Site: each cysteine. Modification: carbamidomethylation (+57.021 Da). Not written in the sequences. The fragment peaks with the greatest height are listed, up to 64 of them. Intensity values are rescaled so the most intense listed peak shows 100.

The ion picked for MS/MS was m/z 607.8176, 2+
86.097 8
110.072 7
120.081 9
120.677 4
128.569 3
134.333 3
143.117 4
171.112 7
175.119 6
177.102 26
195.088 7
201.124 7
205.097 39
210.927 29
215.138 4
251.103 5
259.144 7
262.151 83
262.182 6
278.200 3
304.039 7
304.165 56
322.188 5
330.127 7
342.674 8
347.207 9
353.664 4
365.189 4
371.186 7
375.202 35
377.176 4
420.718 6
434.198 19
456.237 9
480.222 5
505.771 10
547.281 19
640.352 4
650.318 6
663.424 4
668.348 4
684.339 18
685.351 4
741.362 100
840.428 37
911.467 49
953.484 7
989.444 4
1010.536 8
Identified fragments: {"y1 +R": 175.12, "y2 +S": 262.15, "y3 +D": 377.18, "y4 +G": 434.20, "y5 +L": 547.28, "y6 +H": 684.34, "y6^2": 342.67, "y7 +G": 741.36, "y7^2": 371.19, "y8 +V": 840.43, "y8^2": 420.72, "y9 +A": 911.47, "y9^2": 456.24, "y10 +V": 1010.54, "y10^2": 505.77, "b2 +GF": 205.10, "b3 +V": 304.17, "b4 +A": 375.20, "b7 +VGH": 668.35, "b10 +LGD": 953.48, "a2": 177.10, "a4": 347.21, "a7": 640.35, "int VA-28": 143.12, "int VA": 171.11, "int GH": 195.09, "L/I immonium": 86.10, "H immonium": 110.07, "F immonium": 120.08}
Best candidate: GFVAVGHLGDSR (confidence 99%)
Chemical formula: C53H83N17O16; Calculated monoisotopic mass: 1213.6204 Da; Mass error: +0.2 ppm; Intensity explained: 83%; Backbone bonds with an ion: 10 of 11; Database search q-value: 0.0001; From protein: Serine-threonine phosophatase 2C (PP2C) (TGME49_231850, A0A125YZ64); Residues: 155-166; Taxon: Toxoplasma gondii; Order not shown by the fragments: G1-F2

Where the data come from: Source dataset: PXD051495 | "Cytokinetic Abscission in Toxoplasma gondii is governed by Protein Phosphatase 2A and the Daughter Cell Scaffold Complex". Organism(s): Toxoplasma gondii. The protease used was trypsin. MS used: Q Exactive HF.